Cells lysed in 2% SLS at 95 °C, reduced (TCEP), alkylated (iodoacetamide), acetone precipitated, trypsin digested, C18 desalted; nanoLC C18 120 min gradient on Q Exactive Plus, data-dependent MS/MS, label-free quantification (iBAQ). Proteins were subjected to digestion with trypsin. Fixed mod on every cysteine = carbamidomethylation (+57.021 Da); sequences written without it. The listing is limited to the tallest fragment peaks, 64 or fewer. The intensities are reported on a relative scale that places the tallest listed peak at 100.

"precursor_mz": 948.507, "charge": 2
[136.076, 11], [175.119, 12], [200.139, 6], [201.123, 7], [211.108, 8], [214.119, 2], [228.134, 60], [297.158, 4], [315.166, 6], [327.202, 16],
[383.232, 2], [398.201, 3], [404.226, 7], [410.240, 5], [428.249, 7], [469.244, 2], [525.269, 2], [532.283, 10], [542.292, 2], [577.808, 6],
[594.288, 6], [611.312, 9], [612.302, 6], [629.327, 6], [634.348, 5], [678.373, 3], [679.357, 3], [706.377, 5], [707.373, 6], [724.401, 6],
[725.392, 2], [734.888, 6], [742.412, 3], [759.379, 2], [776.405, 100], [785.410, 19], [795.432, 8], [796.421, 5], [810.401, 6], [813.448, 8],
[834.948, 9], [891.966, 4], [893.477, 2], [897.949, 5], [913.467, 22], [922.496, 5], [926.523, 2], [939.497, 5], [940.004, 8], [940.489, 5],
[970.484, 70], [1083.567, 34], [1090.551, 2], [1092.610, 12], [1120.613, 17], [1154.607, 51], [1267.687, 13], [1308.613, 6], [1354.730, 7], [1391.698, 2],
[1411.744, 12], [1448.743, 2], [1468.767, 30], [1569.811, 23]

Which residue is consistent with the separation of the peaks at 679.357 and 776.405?
Taking the difference yields 97.048, in agreement with proline (P), residue mass 97.053.

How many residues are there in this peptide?
20 residues long.

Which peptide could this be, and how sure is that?
LNVTGGSIAIGHPFGATGAR
ID confidence: high

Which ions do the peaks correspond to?
776.405 -> y8+ | 970.484 -> y10+ | 228.134 -> b2+ | 1154.607 -> y12+ | 1083.567 -> y11+ | 1468.767 -> y16+ | 1569.811 -> y17+ | 913.467 -> y9+ | 785.410 -> y17++ | 1120.613 -> b12+ | 327.202 -> b3+ | 1267.687 -> y13+ | 1411.744 -> y15+ | 175.119 -> y1+ | 1092.610 -> a12+ | 532.283 -> y6+ | 611.312 -> b7-H2O+ | 834.948 -> y18++ | 813.448 -> b9+ | 940.004 -> parent-NH3++ | 795.432 -> b9-H2O+ | 211.108 -> b2-NH3+ | 428.249 -> b4+ | 1354.730 -> y14+ | 404.226 -> y4+ | 201.123 -> int. VT | 734.888 -> y16++ | 612.302 -> b7-NH3+ | 315.166 -> int. NVT | 629.327 -> b7+ | 724.401 -> b8-H2O+ | 200.139 -> a2+ | 577.808 -> y12++ | 706.377 -> y15++ | 410.240 -> b4-H2O+ | 796.421 -> b9-NH3+ | 634.348 -> y13++ | 939.497 -> parent-H2O++ | 891.966 -> y19++ | 297.158 -> int. NVT-H2O | 679.357 -> y7+ | 742.412 -> b8+ | 542.292 -> b6+ | 525.269 -> b6-NH3+ | 926.523 -> b10+ | 759.379 -> y8-NH3+ | 214.119 -> int. NV

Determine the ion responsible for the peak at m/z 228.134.
The signal at m/z 228.134 is annotated b2+: the first 2 residues (LN), charge 1+.

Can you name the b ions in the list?
b2, b3, b4, b6, b7, b8, b9, b10 and b12.

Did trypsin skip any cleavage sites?
No site was missed.